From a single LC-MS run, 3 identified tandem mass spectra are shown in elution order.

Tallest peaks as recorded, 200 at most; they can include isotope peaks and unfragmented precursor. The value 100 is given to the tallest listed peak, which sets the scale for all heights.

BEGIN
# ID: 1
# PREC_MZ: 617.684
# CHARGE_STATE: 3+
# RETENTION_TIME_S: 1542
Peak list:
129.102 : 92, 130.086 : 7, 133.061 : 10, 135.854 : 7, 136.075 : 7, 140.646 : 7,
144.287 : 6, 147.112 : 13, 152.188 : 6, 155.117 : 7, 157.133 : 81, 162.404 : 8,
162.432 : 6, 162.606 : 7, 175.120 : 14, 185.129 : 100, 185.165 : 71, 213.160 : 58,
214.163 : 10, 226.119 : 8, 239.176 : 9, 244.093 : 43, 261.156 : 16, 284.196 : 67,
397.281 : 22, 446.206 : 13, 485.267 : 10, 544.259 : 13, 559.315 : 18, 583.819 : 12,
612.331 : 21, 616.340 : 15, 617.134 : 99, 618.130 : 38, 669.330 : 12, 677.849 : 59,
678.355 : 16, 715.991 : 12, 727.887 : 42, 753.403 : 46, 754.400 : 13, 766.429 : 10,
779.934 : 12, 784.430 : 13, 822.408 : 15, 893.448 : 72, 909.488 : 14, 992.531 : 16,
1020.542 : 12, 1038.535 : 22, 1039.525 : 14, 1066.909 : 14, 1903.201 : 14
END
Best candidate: ALVLVMGKEGVHGGQLNK picked at isotope +1
Match confidence: very strong, 99%
Peak assignments: 129.10 (y1-H2O), 130.09 (y1-NH3), 147.11 (y1), 157.13 (a2), 185.13 (b2), 185.17 (internal-LV-CO), 213.16 (internal-LV), 214.16 (internal-LV 13C), 261.16 (y2), 284.20 (b3), 397.28 (b4), 446.21 (internal-MGKE), 485.27 (y4-NH3), 559.32 (y5), 583.82 (y11(2+)), 612.33 (y12(2+)), 669.33 (y13-NH3(2+)), 677.85 (y13(2+)), 678.36 (y13(2+) 13C), 753.40 (y7), 754.40 (y7 13C), 909.49 (y9), 1038.54 (y10)

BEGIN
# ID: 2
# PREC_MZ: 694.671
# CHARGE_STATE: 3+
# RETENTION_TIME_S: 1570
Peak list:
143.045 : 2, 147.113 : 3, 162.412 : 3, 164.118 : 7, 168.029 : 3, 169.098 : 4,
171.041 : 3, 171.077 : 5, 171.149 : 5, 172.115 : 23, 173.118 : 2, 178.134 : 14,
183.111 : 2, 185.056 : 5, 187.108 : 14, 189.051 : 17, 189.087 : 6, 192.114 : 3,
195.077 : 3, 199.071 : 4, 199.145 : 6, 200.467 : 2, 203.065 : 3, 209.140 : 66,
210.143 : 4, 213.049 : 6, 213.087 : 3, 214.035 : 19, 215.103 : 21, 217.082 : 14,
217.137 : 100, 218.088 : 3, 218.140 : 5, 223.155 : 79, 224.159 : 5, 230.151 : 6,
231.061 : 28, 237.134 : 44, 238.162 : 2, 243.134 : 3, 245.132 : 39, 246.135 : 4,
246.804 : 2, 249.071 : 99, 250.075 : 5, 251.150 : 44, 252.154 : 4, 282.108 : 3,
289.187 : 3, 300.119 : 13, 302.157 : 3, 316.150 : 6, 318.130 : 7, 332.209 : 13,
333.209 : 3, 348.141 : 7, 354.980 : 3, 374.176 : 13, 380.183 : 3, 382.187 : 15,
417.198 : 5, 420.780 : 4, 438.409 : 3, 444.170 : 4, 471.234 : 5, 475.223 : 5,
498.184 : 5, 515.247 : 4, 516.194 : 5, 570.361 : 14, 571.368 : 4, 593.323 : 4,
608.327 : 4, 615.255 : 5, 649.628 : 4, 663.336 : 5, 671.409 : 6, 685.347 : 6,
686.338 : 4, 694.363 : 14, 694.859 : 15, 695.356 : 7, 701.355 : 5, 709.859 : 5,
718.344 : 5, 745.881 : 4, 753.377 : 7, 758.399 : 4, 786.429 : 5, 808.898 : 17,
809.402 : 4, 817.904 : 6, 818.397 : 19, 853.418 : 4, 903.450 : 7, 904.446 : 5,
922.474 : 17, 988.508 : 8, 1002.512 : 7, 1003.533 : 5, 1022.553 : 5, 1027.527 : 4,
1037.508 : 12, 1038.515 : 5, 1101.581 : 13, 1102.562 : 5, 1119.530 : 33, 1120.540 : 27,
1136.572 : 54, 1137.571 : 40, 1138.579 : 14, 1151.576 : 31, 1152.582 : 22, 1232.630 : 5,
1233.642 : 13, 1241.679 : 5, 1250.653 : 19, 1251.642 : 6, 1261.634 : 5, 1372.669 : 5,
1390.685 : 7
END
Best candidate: MIETKDGKVVSETSEVVDD picked at isotope +1
Match confidence: very strong, 99%
Peak assignments: 217.14 (a2), 218.14 (a2 13C), 231.06 (y2-H2O), 245.13 (b2), 246.14 (b2 13C), 249.07 (y2), 250.08 (y2 13C), 300.12 (internal-SET-H2O), 302.16 (b5(2+)), 316.15 (internal-VSE), 318.13 (internal-SET), 348.14 (y3), 374.18 (b3), 417.20 (internal-VSET), 475.22 (b4), 701.36 (b13-NH3(2+)), 709.86 (b13(2+)), 718.34 (b6), 753.38 (b14(2+)), 808.90 (b15-H2O(2+)), 809.40 (b15-H2O(2+) 13C), 817.90 (b15(2+)), 903.45 (b8), 904.45 (b8 13C), 1002.51 (b9), 1101.58 (b10)

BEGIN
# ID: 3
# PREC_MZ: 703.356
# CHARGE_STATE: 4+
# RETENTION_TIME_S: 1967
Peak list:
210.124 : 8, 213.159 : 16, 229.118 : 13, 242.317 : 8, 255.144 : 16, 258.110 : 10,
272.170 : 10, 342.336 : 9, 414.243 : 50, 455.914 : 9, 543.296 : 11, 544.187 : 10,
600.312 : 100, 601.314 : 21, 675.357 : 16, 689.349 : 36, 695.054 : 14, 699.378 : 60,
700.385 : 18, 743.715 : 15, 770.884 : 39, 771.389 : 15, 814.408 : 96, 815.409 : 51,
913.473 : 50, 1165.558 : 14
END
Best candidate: IVTAEKHPDADSLYVEQVDVGEAAPR picked at isotope +1
Match confidence: strong, 90%
Peak assignments: 213.16 (b2), 229.12 (internal-VE), 255.14 (y2-NH3), 258.11 (internal-EQ), 272.17 (y2), 414.24 (y4), 543.30 (y5), 600.31 (y6), 601.31 (y6 13C), 689.35 (b13(2+)), 699.38 (y7), 700.39 (y7 13C), 770.88 (b14(2+)), 771.39 (b14(2+) 13C), 814.41 (y8), 815.41 (y8 13C), 913.47 (y9)

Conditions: The biological source of the sample is Salmo salar. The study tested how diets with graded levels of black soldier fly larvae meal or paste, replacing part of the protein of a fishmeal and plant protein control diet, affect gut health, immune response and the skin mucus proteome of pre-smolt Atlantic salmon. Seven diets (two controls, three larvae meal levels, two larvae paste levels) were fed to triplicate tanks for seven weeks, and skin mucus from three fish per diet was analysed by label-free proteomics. Skin mucus soluble protein (20 µg in PBS, pH 8 with ammonium bicarbonate) digested with trypsin overnight; nanoLC (Ultimate 3000) coupled to Q Exactive LC-MS/MS; MaxQuant label-free (MaxLFQ) quantification against salmon proteome. Experimental condition: material: skin mucus; time: 7 weeks of feeding. The protease here was trypsin. The measurements used Q Exactive as the mass spectrometer and HCD for fragmentation.